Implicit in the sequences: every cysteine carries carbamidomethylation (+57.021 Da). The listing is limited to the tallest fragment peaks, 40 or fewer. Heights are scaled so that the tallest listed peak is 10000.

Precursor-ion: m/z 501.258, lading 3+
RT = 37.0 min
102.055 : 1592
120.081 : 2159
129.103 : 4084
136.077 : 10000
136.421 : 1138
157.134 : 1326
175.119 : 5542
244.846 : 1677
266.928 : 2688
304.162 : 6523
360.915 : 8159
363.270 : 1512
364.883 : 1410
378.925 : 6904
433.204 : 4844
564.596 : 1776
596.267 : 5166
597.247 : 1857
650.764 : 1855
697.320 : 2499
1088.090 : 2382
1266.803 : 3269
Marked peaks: 102.055 -> immonium E, 120.081 -> immonium F, 136.077 -> immonium Y, 175.119 -> y1, 304.162 -> y2, 433.204 -> y3, 596.267 -> y4, 697.320 -> y5
Suggested sequence: KLFVETSTYEER [very likely]
Modified residues: none
Calculated monoisotopic mass: 1500.7460 Da
Intensity explained: 49%
Backbone bonds with an ion: 5 of 11
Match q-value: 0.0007
Residues the ladder does not order: K1-S7

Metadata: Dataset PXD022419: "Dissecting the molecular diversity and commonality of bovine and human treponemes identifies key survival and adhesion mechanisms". Sample conditions: material: cell pellet. Peptides were produced with trypsin as the protease. The mass spectrometer was Q Exactive.